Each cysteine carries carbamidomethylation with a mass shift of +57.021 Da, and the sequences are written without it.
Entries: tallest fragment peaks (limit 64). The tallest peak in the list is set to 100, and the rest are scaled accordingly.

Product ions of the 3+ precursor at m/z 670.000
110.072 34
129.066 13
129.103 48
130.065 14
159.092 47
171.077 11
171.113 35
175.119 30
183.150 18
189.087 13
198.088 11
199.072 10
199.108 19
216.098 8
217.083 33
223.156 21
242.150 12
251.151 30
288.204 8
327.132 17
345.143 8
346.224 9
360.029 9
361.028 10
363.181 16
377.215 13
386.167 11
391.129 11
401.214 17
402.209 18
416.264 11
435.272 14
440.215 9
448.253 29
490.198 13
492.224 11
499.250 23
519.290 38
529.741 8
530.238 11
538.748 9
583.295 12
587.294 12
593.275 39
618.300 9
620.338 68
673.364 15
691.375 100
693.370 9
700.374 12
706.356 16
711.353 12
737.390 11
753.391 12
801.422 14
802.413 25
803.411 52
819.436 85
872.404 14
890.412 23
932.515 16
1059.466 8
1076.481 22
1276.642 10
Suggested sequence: EGM[Oxidation]RKNGTWLQATAATTR (90%)
Chemical formula: C83H138N28O28S; Theoretical neutral mass: 2006.9956 Da; Intensity explained: 48%; Residues the ladder does not order: E1-R4, G7-T8
Ions assigned:
| m/z | ion |
|---|---|
| 159.09 | W immonium |
| 175.12 | y(1) |
| 242.15 | internal-LQ |
| 377.22 | y(3) |
| 401.21 | y(8)-H2O++ |
| 448.25 | y(4) |
| 490.20 | b(4) |
| 519.29 | y(5) |
| 529.74 | b(9)-H2O++ |
| 530.24 | b(9)-NH3++ |
| 538.75 | b(9)++ |
| 618.30 | b(5) |
| 620.34 | y(6) |
| 673.36 | y(7)-H2O |
| 691.38 | y(7) |
| 801.42 | y(8)-H2O |
| 802.41 | y(8)-NH3 |
| 819.44 | y(8) |
| 872.40 | b(8)-H2O |
| 890.41 | b(8) |
| 932.52 | y(9) |
| 1059.47 | b(9)-NH3 |
| 1076.48 | b(9) |
| 1276.64 | y(12) |

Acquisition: The sample was sourced from Homo sapiens. Fragmentation = HCD.